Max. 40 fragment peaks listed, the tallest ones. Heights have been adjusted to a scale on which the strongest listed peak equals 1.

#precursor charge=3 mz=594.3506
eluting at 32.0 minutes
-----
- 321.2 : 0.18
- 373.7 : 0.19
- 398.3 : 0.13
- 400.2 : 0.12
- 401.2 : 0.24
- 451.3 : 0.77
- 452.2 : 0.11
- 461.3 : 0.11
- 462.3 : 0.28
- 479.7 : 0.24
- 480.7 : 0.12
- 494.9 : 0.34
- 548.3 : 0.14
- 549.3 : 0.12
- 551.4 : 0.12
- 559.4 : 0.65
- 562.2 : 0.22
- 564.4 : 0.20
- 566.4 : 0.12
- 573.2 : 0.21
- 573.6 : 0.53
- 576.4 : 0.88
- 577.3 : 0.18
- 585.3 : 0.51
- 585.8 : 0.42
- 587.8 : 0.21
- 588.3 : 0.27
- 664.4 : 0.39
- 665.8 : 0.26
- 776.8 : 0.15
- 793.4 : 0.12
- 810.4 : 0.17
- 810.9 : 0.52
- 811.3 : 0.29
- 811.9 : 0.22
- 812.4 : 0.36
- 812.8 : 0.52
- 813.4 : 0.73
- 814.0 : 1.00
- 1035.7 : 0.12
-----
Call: [TMTpro]-RGVEIEEGGVK[TMTpro] (99%)
Monoisotopic mass: 1780.0340 Da | Precursor error: -2.3 ppm | Explained intensity: 26% | Protein: Septin-1 (SEPTIN1, Q8WYJ6)
Assignments: 373.7: b4(2+), 451.3: y1, 452.2: y1 isotope, 461.3: b1, 494.9: b6(2+), 559.4: b7(2+), 587.8: b8(2+), 664.4: y4, 665.8: b10(2+), 793.4: y5, 1035.7: y7

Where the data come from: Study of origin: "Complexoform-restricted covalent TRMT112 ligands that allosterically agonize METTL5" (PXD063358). Species sampled: Homo sapiens. Recorded for this sample: strain: Ramos; material: cells; extract: streptavidin enrichment of probe-labelled proteins (protein-directed ABPP); method: TMT multiplex, MS3, Orbitrap; multiplexed conditions: DMSO or competitors FWG-1A, FWG-1B, FWG-2A, FWG-2B (50 µM, 3 h) followed by alkyne probes FWG-3A, FWG-3B, FWG-4A, FWG-4B (10 µM, 1 h); fraction: 05. The protease used was trypsin. Precursor fragmentation: CID. Fragment masses are of low resolution, good to about 0.5 m/z.